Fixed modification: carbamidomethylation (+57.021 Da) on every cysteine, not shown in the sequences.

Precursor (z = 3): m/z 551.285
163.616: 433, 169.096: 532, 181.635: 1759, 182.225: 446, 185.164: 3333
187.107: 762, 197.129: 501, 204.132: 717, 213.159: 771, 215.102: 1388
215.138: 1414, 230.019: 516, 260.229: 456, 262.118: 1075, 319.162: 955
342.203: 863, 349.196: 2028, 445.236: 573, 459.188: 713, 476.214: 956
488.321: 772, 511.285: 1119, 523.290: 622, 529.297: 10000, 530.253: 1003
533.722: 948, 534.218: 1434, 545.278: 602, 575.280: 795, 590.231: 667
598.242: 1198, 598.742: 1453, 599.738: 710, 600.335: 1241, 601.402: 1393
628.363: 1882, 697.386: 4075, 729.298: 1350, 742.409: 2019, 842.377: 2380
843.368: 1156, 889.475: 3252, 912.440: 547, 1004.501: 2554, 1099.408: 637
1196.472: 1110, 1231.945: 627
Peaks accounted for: 600.335 = y5 | 697.386 = y6 | 349.196 = y6++ | 729.298 = b7 | 842.377 = b8 | 575.280 = b11++ | 545.278 = p-H2O+++
Call: DTGNHGFLLPPENIK - 90%
Modified residues: none
Matched intensity: 19%
Backbone bonds with an ion: 5 of 14
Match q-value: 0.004
Observed mass: 1650.833 Da
Order taken from the database: D1-F7, E12-K15

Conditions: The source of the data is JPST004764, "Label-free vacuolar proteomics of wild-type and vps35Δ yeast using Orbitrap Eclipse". The biological source of the sample is Saccharomyces cerevisiae. Experimental condition: strain: BY4741; material: isolated vacuoles; genotype: wild type; time: stationary phase. The protease here was trypsin. Spectra were acquired by HCD fragmentation; the instrument was Orbitrap Eclipse.